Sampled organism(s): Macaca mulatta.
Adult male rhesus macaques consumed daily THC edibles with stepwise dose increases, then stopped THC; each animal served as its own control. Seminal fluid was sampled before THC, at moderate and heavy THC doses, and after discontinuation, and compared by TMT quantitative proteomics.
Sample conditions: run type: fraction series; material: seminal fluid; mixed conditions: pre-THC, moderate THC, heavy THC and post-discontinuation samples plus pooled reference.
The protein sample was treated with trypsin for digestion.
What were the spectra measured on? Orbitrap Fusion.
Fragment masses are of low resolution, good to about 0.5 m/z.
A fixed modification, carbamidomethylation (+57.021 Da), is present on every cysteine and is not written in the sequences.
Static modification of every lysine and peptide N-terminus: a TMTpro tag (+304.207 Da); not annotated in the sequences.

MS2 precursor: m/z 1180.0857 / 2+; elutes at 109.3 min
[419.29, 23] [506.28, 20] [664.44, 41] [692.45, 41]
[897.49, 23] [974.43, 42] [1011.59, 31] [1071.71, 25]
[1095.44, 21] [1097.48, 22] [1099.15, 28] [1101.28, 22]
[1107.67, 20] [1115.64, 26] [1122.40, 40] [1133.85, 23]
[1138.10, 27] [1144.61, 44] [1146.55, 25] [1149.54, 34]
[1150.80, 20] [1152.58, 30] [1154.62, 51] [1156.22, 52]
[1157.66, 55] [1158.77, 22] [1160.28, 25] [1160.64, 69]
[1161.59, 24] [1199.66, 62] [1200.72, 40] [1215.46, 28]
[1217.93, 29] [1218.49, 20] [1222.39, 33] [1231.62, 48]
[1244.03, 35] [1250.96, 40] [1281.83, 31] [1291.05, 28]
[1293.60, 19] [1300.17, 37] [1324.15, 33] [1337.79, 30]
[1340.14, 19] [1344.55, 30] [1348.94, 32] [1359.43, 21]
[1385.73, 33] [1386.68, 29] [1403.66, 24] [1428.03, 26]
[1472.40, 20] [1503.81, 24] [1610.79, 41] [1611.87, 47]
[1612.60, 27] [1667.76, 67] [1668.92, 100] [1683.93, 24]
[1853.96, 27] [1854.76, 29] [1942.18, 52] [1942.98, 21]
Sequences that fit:
* NSWGPQWGMNGYFLIER (prob. 0.99)
Mods: only the fixed ones; Calculated monoisotopic mass: 2358.1540 Da; Mass error: +1.2 ppm; Share of listed intensity explained: 32%; Bonds covered: 9 of 16; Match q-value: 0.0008; Measured neutral mass: 2358.157 Da
Peak annotations:
  1160.64 b7
  1667.76 y14
  1199.66 y10
  1611.87 y13 13C
  974.43 b6
  1610.79 y13
  664.44 a3
  692.45 b3
  1200.72 y10 13C
  1385.73 y11
  1011.59 y8
  1386.68 y11 13C
  1853.96 y15
  1161.59 b7 13C
  419.29 b1
  897.49 y7
  1942.98 b14
  506.28 b2 or y8^2